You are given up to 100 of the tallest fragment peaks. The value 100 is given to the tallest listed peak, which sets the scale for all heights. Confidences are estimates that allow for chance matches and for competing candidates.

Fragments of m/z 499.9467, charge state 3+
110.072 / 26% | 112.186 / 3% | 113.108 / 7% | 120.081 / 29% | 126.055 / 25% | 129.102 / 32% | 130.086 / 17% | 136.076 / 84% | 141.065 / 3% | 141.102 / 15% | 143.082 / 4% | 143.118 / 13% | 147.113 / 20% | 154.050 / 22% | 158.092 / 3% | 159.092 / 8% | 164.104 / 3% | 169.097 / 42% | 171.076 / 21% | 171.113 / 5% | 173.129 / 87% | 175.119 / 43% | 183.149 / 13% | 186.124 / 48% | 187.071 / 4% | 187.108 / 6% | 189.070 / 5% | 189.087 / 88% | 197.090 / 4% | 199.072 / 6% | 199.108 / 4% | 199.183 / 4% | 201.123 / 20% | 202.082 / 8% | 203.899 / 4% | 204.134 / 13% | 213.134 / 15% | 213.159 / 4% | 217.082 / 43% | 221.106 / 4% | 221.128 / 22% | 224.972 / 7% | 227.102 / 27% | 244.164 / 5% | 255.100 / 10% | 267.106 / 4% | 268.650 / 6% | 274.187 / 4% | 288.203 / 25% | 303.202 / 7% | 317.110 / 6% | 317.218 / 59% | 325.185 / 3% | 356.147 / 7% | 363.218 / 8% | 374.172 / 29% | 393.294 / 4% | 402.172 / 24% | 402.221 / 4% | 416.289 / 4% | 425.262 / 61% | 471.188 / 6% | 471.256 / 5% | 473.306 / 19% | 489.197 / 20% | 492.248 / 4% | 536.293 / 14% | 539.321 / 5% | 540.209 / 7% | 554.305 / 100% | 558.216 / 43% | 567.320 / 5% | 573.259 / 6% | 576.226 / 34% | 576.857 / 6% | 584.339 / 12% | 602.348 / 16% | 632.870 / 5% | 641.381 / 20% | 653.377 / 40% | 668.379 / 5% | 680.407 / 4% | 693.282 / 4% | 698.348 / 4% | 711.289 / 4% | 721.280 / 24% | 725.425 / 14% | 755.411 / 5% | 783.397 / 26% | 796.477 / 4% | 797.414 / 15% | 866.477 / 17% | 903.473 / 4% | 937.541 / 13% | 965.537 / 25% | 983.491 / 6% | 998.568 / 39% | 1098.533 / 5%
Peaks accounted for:
189.087 → a2+
199.072 → b2-H2O+
217.082 → b2+
317.218 → y2+
416.289 → y3+
473.306 → y4+
573.259 → b5+
576.857 → y10++
584.339 → y5-H2O+
602.348 → y5+
632.870 → y11-NH3++
641.381 → y11++
783.397 → b7+
Sequences that fit:
1. SEEARPIIEGVK(cam)I (prob. 70%)
Observed mass: 1496.818 Da

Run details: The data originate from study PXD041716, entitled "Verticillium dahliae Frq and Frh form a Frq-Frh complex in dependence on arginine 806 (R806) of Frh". Sample from Verticillium dahliae JR2. Protein cleavage by trypsin. The peptides were measured on Q Exactive HF. These are deconvoluted peaks, so an ion of higher charge, the precursor included, can appear at its 1+ m/z.